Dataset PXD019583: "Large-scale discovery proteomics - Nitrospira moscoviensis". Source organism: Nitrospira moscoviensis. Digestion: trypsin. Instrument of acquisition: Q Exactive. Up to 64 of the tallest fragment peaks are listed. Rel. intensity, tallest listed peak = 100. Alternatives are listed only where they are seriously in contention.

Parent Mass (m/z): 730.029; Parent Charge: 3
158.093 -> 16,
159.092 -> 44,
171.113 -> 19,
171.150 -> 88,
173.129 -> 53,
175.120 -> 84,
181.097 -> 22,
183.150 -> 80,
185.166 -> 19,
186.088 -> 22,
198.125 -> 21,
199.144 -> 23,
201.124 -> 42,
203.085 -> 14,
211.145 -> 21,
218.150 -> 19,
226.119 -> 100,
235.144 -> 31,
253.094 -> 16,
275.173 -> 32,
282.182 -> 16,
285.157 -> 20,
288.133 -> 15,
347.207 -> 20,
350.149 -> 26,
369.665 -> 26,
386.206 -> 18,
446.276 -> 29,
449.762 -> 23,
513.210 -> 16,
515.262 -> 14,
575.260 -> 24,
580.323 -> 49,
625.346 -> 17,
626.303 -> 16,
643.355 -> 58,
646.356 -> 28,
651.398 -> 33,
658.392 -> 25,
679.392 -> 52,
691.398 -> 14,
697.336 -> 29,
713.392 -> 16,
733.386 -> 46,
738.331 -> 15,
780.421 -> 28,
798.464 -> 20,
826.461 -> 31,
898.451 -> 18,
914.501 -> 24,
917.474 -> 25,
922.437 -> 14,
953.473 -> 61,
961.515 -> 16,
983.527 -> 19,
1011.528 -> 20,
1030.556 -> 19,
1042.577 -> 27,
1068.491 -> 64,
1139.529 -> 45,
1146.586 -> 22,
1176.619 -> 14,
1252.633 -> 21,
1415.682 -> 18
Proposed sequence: VVPQPDHYLAN[Deamidated]GYSAEVATR
Assignment confidence: 99%
Bonds covered: 11 of 19
Source protein: Putative NADH-quinone oxidoreductase, subunit G (NITMOv2_0163, A0A0K2G6N0)
Taxon: Nitrospira moscoviensis
Ions assigned: 158.093 y1-NH3; 171.150 a2; 175.120 y1; 199.144 b2; 347.207 y3; 350.149 int(PDH); 446.276 y4; 513.210 int(PDHY); 575.260 int(PQPDH); 646.356 y6; 697.336 int(PDHYLA); 733.386 y7; 953.473 y9; 1068.491 y10; 1139.529 y11; 1252.633 y12; 1415.682 y13